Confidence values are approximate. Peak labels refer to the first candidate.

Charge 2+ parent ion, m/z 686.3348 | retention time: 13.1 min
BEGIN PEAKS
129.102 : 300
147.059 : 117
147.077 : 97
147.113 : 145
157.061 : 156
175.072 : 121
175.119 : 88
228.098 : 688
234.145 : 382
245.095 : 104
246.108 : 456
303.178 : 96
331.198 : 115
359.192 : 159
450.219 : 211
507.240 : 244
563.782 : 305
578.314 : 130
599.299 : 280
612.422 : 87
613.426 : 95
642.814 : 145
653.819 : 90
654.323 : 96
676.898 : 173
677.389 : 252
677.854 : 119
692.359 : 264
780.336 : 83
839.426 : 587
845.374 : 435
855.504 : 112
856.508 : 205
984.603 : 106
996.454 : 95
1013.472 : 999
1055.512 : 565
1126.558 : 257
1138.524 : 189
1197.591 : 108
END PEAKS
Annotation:
1013.47 y8
228.10 b3-H2O
839.43 y7
246.11 b3
234.15 y2
563.78 y9(2+)
129.10 y1-H2O
599.30 y10(2+)
692.36 y6
1126.56 y9
507.24 y8(2+)
450.22 y4
1138.52 b10
359.19 b4
157.06 b2-H2O
147.11 y1
642.81 y11(2+)
578.31 y5
175.07 b2
331.20 a4
1197.59 y10
147.08 a2
996.45 y8-NH3
Candidate peptides:
1) SSALC(pam)FNKSESK | 90%
PTMs: propionamide on C5
Calculated mass: 1370.6500 Da
Mass error: +3.7 ppm
Share of listed intensity explained: 69%
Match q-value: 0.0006
Stretches of unproven order: S9-E10

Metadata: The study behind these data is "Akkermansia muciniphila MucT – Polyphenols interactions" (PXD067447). Source species: Akkermansia muciniphila ATCC BAA-835. Recorded for this sample: strain: MucT (ATCC BAA-835); material: cells; medium: basal medium; treatment: vehicle control; time: 12 h. Digestion was done with trypsin. Tandem mass spectra were obtained on Orbitrap Exploris 480 by means of HCD fragmentation.